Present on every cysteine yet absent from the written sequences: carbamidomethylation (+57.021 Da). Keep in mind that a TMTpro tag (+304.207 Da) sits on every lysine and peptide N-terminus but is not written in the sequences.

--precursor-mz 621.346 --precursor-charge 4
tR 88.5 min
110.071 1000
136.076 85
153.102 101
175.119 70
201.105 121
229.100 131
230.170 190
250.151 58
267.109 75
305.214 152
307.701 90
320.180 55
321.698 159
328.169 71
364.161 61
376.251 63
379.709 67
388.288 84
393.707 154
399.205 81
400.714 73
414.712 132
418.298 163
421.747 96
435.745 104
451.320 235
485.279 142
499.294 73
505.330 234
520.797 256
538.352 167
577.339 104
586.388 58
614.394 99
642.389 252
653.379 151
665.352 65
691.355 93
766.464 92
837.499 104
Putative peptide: LSHPMVAIPEHEALDSK (99%)
Modifications: only the fixed ones; Formula: C98[13C]14H182N24[15N]4O32S; Calculated mass: 2481.3547 Da; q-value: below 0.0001; From protein: Muscular LMNA-interacting protein (MLIP, Q5VWP3); Position in protein: 975-991; Species: Homo sapiens; Precursor neutral mass: 2481.355 Da
Fragment matches: 451.320 = y1, 538.352 = y2, 653.379 = y3, 766.464 = y4, 837.499 = y5, 665.352 = y9 2+, 418.298 = b1, 505.330 = b2, 642.389 = b3, 321.698 = b3 2+, 435.745 = b5 2+, 485.279 = b6 2+, 520.797 = b7 2+, 577.339 = b8 2+, 614.394 = a3, 201.105 = PM-CO internal, 229.100 = PM internal, 267.109 = EH internal, 328.169 = PMV internal, 364.161 = PEH internal, 399.205 = PMVA internal, 110.071 = H immonium, 305.214 = whole tag

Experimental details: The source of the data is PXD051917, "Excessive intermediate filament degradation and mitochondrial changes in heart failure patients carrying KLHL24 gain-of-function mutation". The specimen is from Homo sapiens. The enzyme used for digestion was trypsin. MS2 spectra: HCD, acquired on Orbitrap Exploris 480.